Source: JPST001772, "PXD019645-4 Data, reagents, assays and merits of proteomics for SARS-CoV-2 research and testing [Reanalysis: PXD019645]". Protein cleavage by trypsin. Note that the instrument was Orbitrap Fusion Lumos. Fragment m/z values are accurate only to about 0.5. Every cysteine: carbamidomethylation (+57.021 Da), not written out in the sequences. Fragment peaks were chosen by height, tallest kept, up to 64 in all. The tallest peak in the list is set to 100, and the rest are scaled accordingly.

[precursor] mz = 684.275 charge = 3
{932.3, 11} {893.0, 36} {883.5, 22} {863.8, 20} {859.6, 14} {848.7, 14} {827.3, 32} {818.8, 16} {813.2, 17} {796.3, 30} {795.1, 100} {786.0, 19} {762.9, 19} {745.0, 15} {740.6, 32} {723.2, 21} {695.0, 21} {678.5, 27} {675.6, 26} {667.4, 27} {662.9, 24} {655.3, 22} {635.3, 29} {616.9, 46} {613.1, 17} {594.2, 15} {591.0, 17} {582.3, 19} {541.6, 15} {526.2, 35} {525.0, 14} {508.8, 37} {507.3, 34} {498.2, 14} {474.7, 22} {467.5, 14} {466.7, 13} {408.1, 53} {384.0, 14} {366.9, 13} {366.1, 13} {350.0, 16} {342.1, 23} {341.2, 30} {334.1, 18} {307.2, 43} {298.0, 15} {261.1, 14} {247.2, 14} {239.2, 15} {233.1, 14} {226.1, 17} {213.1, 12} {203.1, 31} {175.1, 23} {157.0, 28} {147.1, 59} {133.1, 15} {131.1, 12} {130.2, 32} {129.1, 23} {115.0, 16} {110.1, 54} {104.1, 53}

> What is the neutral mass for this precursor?
A neutral mass of 2049.803 Da follows from (m/z − 1.00728) × 3.

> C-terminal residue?
That is lysine (K).

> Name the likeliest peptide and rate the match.
SDMETHM[+15.9949]AAEHCQVTCK
Confidence: probable, 85%
Could also be: SDM[+15.9949]ETHMAAEHCQVTCK, outside chance, 10%
Too few site-determining ions to place the modification firmly.

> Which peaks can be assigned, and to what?
104.1  Imm-M
110.1  Imm-H
129.1  y1-H2O
147.1  y1
175.1  a2
203.1  b2
307.2  y2
334.1  b3
408.1  y3
466.7  y7++
507.3  y4
616.9  y15+++
635.3  y5
678.5  parent-H2O+++
795.1  y13++
859.6  y14++
863.8  b15-H2O++
932.3  y7

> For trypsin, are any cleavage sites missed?
Count: 0.

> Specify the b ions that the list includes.
b2 and b3.